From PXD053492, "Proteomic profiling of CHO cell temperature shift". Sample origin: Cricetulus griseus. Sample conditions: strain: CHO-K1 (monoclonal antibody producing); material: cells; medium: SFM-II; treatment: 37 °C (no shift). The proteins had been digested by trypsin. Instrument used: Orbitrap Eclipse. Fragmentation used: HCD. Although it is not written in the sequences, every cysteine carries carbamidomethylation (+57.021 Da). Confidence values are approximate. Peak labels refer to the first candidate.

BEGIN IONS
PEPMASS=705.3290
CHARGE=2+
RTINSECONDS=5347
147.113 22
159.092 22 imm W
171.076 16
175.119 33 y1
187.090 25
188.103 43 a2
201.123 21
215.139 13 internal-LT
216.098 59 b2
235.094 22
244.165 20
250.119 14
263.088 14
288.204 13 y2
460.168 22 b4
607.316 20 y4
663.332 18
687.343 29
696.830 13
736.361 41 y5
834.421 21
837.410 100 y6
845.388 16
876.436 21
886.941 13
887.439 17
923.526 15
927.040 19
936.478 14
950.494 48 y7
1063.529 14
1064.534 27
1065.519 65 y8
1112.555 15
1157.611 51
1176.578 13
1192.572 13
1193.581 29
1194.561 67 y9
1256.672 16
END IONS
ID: NTEDLTEEW[Trp->Kynurenin]LR
Estimated confidence: 0.85
Modified residues: oxidation to kynurenine on W9 | Molecular formula: C59H92N16O24 | Matched intensity: 51% | Backbone bonds with an ion: 8 of 10 | Order not fixed by the main ion series: N1-T2, E8-W9